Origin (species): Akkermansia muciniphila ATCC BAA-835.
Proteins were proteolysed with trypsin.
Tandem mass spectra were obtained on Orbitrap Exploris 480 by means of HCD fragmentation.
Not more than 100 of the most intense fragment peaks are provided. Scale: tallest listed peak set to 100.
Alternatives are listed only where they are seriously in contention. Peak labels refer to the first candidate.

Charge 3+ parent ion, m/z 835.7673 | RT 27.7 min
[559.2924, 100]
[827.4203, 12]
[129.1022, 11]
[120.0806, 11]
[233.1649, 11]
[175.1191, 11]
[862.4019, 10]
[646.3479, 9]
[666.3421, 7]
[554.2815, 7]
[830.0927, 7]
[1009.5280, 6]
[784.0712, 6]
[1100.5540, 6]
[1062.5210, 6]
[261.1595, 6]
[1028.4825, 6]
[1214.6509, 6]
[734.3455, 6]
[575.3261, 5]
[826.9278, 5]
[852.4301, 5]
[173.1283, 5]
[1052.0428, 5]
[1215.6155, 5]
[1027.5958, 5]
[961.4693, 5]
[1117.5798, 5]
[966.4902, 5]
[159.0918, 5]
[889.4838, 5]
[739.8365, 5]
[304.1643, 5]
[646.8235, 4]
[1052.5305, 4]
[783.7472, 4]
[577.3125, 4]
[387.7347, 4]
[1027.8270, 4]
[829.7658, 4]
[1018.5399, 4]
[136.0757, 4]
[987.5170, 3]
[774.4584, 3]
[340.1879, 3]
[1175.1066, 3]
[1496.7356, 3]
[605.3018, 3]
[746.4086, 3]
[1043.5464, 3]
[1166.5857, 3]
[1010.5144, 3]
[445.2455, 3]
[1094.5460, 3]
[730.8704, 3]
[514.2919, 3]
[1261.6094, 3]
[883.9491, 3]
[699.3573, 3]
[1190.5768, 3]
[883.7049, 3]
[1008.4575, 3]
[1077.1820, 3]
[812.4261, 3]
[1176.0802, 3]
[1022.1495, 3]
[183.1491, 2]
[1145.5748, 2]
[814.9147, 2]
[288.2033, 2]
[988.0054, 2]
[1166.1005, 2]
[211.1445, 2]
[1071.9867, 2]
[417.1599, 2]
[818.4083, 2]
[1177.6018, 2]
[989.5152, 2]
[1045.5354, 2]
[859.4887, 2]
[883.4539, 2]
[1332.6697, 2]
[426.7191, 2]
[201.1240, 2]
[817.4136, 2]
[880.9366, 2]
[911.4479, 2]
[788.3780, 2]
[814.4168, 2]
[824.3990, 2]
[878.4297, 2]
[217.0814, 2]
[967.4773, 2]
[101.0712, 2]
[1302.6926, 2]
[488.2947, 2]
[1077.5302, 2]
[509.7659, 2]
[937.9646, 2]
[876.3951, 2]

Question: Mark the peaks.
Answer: 101.0712 [imm. Q], 120.0806 [imm. F], 129.1022 [a2], 159.0918 [imm. W], 175.1191 [y1], 304.1643 [b3], 387.7347 [y7^2], 445.2455 [y8^2], 488.2947 [y4], 509.7659 [y9^2], 575.3261 [y5], 774.4584 [y7], 824.3990 [y14^2], 829.7658 [parent-18^3], 830.0927 [parent-17^3], 880.9366 [y15^2], 889.4838 [y8], 987.5170 [y17^2], 1018.5399 [y9], 1052.0428 [y18^2], 1166.1005 [b21^2], 1166.5857 [y20-17^2], 1175.1066 [y20^2], 1214.6509 [b11], 1215.6155 [y21-18^2]

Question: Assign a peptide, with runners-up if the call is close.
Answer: GVFVEGRLQLDSWEDKASGQKR [high, 99%]

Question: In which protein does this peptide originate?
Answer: Single-stranded DNA-binding protein (Amuc_1863, B2UN66), residues 74 to 95.

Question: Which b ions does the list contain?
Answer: b3, b11 and b21.